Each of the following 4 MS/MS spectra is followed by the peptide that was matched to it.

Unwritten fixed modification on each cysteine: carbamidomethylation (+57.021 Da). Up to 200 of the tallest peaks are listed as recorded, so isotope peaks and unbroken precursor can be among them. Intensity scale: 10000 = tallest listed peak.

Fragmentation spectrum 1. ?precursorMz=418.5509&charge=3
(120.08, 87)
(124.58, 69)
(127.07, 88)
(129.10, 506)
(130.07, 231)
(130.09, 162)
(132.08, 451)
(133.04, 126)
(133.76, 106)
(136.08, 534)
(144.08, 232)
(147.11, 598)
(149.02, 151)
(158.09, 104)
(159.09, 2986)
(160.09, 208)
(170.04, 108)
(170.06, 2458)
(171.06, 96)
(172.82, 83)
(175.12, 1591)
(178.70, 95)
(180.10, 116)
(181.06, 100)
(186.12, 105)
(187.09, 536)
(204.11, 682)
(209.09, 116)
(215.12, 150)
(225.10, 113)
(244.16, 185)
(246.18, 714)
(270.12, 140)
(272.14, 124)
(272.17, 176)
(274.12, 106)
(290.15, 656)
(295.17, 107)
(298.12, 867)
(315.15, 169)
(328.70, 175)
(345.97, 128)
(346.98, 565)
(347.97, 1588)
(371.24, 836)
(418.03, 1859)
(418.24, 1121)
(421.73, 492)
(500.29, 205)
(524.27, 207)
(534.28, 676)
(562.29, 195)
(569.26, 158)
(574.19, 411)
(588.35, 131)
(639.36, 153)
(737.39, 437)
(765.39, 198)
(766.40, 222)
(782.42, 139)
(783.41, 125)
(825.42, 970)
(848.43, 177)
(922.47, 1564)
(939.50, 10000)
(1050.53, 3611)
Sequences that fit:
1. WQPGEREPVR | 99%
Precursor mass error: -0.3 ppm
Matched intensity: 58%
Protein's organism: Trichoplusia ni
Neutral mass: 1252.631 Da
Ions assigned:
- y1-NH3, 158.09
- imm. W, 159.09
- imm. W M+1, 160.09
- y1, 175.12
- y3 2+, 186.12
- b2-NH3, 298.12
- b2, 315.15
- y5 2+, 328.70
- y3, 371.24
- y7 2+, 421.73
- y4, 500.29
- y9 2+, 534.28
- y5-NH3, 639.36
- y7-NH3, 825.42
- y8-NH3, 922.47
- y8, 939.50
- y9-NH3, 1050.53

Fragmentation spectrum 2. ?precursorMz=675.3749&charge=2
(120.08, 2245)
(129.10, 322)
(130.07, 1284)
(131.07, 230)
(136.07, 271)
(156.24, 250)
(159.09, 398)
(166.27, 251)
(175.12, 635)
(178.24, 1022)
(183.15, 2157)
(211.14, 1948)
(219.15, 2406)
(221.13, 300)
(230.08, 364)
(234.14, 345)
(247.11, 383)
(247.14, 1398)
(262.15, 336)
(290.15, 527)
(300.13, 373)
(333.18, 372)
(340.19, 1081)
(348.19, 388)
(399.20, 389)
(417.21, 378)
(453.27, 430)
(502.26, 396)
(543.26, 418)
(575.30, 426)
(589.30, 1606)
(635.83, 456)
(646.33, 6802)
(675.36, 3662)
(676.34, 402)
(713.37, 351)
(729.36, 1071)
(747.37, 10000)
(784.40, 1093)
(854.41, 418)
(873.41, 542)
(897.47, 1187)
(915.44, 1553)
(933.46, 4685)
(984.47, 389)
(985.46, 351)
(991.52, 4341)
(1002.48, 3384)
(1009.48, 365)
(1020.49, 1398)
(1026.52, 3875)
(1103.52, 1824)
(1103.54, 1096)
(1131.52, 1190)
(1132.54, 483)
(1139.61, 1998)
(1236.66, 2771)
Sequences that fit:
1. IPIEIADNHISK | 99%
Precursor mass error: +0.1 ppm
Matched intensity: 23%
Neutral mass: 1348.735 Da
Ions assigned:
- y1-H2O, 129.10
- a2, 183.15
- b2, 211.14
- y2, 234.14
- internal PIE, 340.19
- b4, 453.27
- b9 2+, 502.26
- y7, 784.40
- y8, 897.47
- y9-NH3, 1009.48
- y9, 1026.52
- y10, 1139.61
- y11, 1236.66

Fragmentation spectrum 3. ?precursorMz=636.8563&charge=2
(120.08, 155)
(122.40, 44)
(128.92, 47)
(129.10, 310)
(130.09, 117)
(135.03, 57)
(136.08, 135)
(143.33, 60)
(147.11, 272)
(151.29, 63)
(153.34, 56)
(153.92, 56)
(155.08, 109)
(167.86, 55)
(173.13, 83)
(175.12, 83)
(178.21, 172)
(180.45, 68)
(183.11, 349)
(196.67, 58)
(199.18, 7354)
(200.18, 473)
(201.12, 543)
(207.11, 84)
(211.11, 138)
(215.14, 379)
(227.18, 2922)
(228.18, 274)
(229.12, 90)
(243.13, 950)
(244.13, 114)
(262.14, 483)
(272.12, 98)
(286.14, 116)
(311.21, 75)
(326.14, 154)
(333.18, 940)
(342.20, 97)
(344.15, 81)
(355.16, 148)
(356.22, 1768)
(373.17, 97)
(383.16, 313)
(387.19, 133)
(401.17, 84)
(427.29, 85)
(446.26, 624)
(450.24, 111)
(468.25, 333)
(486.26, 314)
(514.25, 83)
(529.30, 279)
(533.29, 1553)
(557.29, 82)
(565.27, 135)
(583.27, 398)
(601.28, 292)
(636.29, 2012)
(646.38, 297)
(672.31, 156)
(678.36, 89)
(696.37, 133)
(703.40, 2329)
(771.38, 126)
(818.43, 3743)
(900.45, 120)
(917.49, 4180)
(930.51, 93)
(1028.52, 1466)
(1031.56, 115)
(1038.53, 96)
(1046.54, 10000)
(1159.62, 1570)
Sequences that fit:
1. IIEVDGLSLADK | 99%
Precursor mass error: +0.6 ppm
Matched intensity: 86%
Protein's organism: Trichoplusia ni
Neutral mass: 1271.698 Da
Ions assigned:
- y1-H2O, 129.10
- y1-NH3, 130.09
- y1, 147.11
- internal LS-CO, 173.13
- internal LS-H2O, 183.11
- a2, 199.18
- a2 M+1, 200.18
- internal LS, 201.12
- internal EV-H2O, 211.11
- internal IE-CO, 215.14
- b2, 227.18
- b2 M+1, 228.18
- internal EV, 229.12
- internal IE, 243.13
- y2, 262.14
- internal VDG, 272.12
- internal DGL, 286.14
- y3, 333.18
- internal IEV, 342.20
- b3, 356.22
- internal DGLS, 373.17
- internal EVDG, 401.17
- y4, 446.26
- y5, 533.29
- y6, 646.38
- y7, 703.40
- y8, 818.43
- y9, 917.49
- y10-H2O, 1028.52
- y10, 1046.54
- y11, 1159.62

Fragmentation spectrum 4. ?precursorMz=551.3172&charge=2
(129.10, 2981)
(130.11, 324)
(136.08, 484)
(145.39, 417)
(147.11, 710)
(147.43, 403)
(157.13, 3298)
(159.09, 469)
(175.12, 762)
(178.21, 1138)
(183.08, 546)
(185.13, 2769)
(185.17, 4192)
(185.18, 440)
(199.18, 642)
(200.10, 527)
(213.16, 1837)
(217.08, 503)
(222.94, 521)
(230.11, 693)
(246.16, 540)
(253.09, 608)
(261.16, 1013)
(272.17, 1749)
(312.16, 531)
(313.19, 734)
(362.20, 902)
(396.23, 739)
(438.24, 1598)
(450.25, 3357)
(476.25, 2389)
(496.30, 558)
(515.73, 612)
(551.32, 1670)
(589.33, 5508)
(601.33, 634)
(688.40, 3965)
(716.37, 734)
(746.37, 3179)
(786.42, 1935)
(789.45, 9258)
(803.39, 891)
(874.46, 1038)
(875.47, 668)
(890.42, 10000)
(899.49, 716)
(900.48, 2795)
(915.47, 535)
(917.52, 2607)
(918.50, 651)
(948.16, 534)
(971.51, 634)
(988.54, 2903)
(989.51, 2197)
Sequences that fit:
1. LAQTVLNTNK | 99%
Precursor mass error: +0.8 ppm
Matched intensity: 60%
Protein's organism: Trichoplusia ni
Neutral mass: 1100.620 Da
Ions assigned:
- y1-H2O, 129.10
- y1-H2O M+1, 130.11
- y1, 147.11
- a2, 157.13
- b2, 185.13
- internal VL-CO, 185.17
- internal AQ, 200.10
- internal VL, 213.16
- internal QT, 230.11
- y2, 261.16
- b3, 313.19
- y3, 362.20
- b4-H2O, 396.23
- y8-H2O 2+, 450.25
- y4, 476.25
- y5, 589.33
- y6, 688.40
- y7, 789.45
- y8-H2O, 899.49
- y8-NH3, 900.48
- y8, 917.52
- y9-NH3, 971.51
- y9, 988.54

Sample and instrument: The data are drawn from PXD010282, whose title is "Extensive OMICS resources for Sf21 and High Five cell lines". Organisms in this study: Spodoptera frugiperda and Trichoplusia ni. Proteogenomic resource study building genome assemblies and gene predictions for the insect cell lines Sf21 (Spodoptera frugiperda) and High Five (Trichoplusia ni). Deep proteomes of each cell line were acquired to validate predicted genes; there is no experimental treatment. Digestion: trypsin. Fragment peaks have been charge-reduced to 1+ wherever their charge could be determined.